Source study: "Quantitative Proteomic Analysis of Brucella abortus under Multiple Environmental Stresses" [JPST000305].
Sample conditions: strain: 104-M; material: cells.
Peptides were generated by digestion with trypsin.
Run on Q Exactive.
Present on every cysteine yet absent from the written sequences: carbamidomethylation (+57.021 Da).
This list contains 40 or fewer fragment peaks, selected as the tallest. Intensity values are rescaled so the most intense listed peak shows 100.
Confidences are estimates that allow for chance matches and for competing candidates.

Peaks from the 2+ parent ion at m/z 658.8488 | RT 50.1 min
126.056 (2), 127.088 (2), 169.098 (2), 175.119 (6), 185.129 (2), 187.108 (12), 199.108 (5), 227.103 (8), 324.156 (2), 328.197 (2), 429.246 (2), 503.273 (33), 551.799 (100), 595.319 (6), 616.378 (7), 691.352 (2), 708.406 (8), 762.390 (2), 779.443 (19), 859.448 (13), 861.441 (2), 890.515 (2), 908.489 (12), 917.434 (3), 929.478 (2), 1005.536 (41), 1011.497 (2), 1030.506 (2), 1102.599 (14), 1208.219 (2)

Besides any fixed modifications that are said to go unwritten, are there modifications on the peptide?
No modification to report.

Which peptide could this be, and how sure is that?
DVPPEYGTLGLR (99%)

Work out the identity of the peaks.
y1 (175.119), a2 (187.108), int. PE-28 (199.108), int. PE (227.103), int. PPE (324.156), y3-17 (328.197), y9^2 (503.273), y10^2 (551.799), y6 (616.378), y7 (779.443), y8 (908.489), y9 (1005.536), y10 (1102.599)

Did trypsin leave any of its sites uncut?
None present.

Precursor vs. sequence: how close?
m/z (calc) = 658.8459; error = +4.4 ppm.